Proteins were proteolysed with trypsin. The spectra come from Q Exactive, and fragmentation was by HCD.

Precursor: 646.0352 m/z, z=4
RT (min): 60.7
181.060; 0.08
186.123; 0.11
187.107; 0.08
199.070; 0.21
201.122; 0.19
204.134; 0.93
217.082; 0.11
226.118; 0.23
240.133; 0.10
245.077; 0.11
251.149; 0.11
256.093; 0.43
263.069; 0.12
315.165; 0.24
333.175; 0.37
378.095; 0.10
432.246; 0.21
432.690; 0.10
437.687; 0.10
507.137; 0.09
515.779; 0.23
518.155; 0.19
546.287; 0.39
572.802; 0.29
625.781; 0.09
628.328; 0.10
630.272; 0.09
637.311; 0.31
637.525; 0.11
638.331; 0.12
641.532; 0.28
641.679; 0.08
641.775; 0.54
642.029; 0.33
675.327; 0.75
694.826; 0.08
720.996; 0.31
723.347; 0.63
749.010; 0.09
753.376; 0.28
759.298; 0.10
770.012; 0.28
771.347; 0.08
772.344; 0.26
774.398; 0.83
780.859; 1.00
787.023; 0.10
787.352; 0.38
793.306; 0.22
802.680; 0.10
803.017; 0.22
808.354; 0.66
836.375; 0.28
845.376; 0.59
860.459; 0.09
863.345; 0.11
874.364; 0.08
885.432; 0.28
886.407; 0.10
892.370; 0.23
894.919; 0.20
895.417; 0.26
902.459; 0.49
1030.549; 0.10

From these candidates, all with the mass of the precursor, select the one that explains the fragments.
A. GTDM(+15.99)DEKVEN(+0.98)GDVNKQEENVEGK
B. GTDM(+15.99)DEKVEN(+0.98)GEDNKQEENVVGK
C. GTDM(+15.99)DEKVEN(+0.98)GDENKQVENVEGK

Option: C; peptide: GTDM(+15.99)DEKVEN(+0.98)GDENKQVENVEGK. b and y ions matched: 16 for A, 16 for B and 21 for C.

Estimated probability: 0.99
Peak labels: 186.123 is y_2-H2O, 187.107 is y_2-NH3, 199.070 is int TD-H2O, 204.134 is y_2, 217.082 is int TD, 245.077 is int DE, 256.093 is b_3-H2O, 263.069 is int DM(+15.99), 315.165 is y_3-H2O, 333.175 is y_3, 378.095 is int DM(+15.99)D, 432.246 is y_4, 437.687 is b_8-H2O++, 507.137 is int DM(+15.99)DE, 515.779 is y_9++, 518.155 is b_5-H2O, 546.287 is y_5, 572.802 is y_10++, 628.328 is y_11-H2O++, 637.311 is y_11++, 641.532 is p-H2O++++, 641.775 is p-NH3++++, 642.029 is p-NH3++++ 13C, 675.327 is y_6, 694.826 is y_12++, 720.996 is y_19+++, 723.347 is y_13++, 770.012 is y_20+++, 772.344 is y_14-NH3++, 774.398 is y_7, 780.859 is y_14++, 793.306 is b_7, 808.354 is y_21+++, 836.375 is y_15-H2O++, 845.376 is y_15++, 874.364 is b_8-H2O, 885.432 is y_8-NH3, 886.407 is y_16-NH3++, 892.370 is b_8, 894.919 is y_16++, 895.417 is y_16++ 13C, 902.459 is y_8, 1030.549 is y_9